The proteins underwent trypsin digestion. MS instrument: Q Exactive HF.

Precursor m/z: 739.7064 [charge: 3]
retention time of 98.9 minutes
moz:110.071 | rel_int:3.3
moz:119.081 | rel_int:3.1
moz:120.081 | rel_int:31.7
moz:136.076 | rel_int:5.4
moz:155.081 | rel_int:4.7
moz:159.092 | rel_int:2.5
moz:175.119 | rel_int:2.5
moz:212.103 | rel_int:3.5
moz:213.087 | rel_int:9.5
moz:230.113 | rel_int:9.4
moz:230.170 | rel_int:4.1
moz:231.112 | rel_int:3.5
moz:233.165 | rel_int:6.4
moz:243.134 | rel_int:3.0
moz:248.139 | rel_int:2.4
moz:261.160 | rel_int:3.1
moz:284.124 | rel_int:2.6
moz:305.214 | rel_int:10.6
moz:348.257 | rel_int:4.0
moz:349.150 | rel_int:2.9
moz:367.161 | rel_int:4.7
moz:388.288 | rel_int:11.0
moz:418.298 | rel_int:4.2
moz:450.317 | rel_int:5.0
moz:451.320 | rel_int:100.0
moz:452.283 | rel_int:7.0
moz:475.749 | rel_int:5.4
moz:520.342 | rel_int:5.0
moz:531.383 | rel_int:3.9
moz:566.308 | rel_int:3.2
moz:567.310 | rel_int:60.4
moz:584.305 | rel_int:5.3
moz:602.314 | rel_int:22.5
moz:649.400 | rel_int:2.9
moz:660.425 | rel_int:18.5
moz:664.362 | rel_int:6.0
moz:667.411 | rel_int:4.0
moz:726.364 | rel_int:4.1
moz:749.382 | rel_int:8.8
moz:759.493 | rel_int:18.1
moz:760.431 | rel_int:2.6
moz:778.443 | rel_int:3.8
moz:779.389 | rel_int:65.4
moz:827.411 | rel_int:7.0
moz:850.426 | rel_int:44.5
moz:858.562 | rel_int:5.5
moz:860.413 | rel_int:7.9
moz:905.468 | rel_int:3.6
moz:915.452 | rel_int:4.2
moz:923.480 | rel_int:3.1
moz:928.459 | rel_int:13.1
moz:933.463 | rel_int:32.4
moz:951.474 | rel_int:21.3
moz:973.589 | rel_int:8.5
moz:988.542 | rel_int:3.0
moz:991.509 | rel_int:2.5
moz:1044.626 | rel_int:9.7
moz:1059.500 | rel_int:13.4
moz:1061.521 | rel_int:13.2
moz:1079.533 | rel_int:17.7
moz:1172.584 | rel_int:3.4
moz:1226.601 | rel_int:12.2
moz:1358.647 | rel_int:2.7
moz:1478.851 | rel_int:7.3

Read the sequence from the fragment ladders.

The precursor's neutral mass is 2216.097 Da, given m/z 739.7064 and charge 3+.

For the y series, read from the C-terminus and start from water plus a proton (19.018):
y1 451.320: +432.302 = K(+304.21)
y2 602.314: +150.994 = C(+47.98)
y3 749.382: +147.068 = F
y5 991.509: +242.127 = maybe E + L/I; order not shown
Delta mass, final y ion to intact peptide (MH+): 1225.60 = a gap, not read here

b ladder, read from the N-terminal end, beginning with a proton (1.007):
b1 452.283: +451.276 = F with the terminal +304.21
b2 567.310: +115.027 = D
b3 664.362: +97.052 = P
b4 779.389: +115.027 = D
b5 850.426: +71.037 = A
b6 951.474: +101.048 = T
b7 1079.533: +128.059 = Q
b8 1226.601: +147.068 = F

Sequence with mass gaps: [TMTpro]-FDPDATQF[242.127]FC[Trioxidation]K[TMTpro].

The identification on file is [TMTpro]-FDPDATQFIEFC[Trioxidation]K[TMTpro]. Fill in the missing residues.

- IE: calculated 242.127, observed 242.127
The peptide's calculated mass is 2216.096 Da.

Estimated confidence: probable
Interpreted peaks: y(1)+ 451.320; y(2)+ 602.314; y(3)+ 749.382; y(5)+ 991.509; b(1)+ 452.283; b(2)+ 567.310; b(3)+ 664.362; b(4)+ 779.389; b(5)+ 850.426; b(6)+ 951.474; b(7)+ 1079.533; b(8)+ 1226.601; y(2)-H2O+ 584.305; y(4)-H2O+ 860.413; b(6)-H2O+ 933.463; b(7)-H2O+ 1061.521; a(6)+ 923.480; TQ-H2O internal 212.103; DP internal 213.087; TQ internal 230.113; FI-CO internal 233.165; IE internal 243.134; FI internal 261.160; PDA internal 284.124; F immonium 120.081; tag ion 305.214